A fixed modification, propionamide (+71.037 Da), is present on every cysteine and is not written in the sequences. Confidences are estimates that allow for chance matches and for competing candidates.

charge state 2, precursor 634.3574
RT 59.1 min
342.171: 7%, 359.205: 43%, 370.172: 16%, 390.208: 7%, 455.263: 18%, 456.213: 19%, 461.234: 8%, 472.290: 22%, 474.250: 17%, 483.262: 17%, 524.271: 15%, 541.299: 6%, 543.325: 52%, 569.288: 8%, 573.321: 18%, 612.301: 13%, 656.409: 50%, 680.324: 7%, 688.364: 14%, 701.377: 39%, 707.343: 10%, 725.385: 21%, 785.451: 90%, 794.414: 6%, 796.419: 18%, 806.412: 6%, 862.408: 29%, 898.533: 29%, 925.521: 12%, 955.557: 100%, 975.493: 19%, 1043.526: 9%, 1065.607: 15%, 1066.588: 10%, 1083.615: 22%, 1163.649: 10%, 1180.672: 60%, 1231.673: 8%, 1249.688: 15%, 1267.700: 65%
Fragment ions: 359.205 -> y(3), 370.172 -> b(4), 455.263 -> y(4)-NH3, 472.290 -> y(4), 483.262 -> b(5), 543.325 -> y(5), 612.301 -> b(6), 656.409 -> y(6), 725.385 -> b(7), 785.451 -> y(7), 796.419 -> b(8), 898.533 -> y(8), 955.557 -> y(9), 1065.607 -> y(10)-H2O, 1066.588 -> y(10)-NH3, 1083.615 -> y(10), 1163.649 -> y(11)-NH3, 1180.672 -> y(11), 1267.700 -> prec
Sequence: SPQGLELALPSR (0.99)
Chemical formula: C55H94N16O18
Matched intensity: 71%
Bond coverage: 9 of 11
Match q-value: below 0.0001
Source protein: Ankyrin-2 (ANK2, Q01484)
Taxon: Homo sapiens
Measured neutral mass: 1266.700 Da
Stretches of unproven order: P10-R12

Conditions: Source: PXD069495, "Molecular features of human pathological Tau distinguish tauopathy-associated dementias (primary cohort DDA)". Organism: Homo sapiens. Experimental condition: material: cerebral cortex; clinical group: Alzheimer disease; extract: sarkosyl-insoluble fraction. Digestion of the proteins employed trypsin. Note that the instrument was timsTOF Pro.